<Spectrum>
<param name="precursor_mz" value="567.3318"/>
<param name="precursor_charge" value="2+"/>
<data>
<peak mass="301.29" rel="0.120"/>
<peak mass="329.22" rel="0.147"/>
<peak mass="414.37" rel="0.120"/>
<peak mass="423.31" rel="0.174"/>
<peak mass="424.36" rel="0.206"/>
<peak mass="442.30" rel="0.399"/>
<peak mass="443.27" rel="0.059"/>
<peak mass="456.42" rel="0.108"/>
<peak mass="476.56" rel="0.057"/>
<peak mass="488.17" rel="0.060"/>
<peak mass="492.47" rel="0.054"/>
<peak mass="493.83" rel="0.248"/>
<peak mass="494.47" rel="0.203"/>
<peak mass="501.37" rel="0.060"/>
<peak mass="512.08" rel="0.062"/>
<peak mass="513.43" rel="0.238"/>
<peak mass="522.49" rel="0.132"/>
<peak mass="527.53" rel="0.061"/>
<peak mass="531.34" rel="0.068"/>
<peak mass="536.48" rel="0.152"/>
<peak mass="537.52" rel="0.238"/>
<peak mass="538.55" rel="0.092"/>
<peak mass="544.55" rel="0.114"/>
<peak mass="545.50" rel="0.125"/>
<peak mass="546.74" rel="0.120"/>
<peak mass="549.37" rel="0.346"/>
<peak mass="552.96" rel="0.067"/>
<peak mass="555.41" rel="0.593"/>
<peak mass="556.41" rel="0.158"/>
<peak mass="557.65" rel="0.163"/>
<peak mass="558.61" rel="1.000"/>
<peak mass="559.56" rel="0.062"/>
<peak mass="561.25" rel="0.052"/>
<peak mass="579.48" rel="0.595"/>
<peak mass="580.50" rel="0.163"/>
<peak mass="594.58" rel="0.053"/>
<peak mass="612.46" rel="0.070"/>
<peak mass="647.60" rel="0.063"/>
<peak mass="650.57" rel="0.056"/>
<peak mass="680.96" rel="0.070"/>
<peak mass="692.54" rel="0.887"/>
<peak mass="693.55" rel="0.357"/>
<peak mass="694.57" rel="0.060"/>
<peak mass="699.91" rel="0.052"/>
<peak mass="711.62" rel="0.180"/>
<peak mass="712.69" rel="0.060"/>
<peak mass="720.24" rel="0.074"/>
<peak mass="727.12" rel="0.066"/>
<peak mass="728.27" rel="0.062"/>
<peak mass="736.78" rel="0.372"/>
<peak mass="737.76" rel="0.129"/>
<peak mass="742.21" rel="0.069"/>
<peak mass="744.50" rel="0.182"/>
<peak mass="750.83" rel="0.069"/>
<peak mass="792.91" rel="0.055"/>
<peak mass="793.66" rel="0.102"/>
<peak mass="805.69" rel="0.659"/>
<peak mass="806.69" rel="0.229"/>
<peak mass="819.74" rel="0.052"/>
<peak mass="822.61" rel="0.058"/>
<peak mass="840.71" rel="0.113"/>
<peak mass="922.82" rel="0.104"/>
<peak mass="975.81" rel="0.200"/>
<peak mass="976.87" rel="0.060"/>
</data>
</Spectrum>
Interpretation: GTGLIIGVEFK
Posterior probability: 99%
Calculated monoisotopic mass: 1132.6492 Da
Error: -0.1 ppm
Share of listed intensity explained: 63%
Precursor neutral mass: 1132.649 Da
Order taken from the database: G1-T2, G3-L4, F10-K11
Annotated peaks: a4 = 301.29, b4 = 329.22, y3 = 423.31, b5-H2O = 424.36, b5 = 442.30, b5+i = 443.27, y4 = 522.49, a6 = 527.53, b6-H2O = 537.52, b6-H2O+i = 538.55, b6 = 555.41, b6+i = 556.41, p-H2O(2+) = 558.61, y5 = 579.48, y5+i = 580.50, b7-H2O = 594.58, b7 = 612.46, y6 = 692.54, y6+i = 693.55, b8 = 711.62, b8+i = 712.69, y7 = 805.69, y7+i = 806.69, b9-H2O = 822.61, b9 = 840.71, y9 = 975.81, y9+i = 976.87

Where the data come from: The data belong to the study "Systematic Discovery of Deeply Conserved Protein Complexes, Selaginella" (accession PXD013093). The sample derives from Selaginella moellendorffii. Sample conditions: run type: fraction series; material: green tissue; extract: native protein extract, size exclusion chromatography; fraction: SEC fraction 20. The peptides result from digestion with trypsin. What were the spectra measured on? Orbitrap Fusion Lumos. Expect fragment mass errors of up to 0.5 m/z.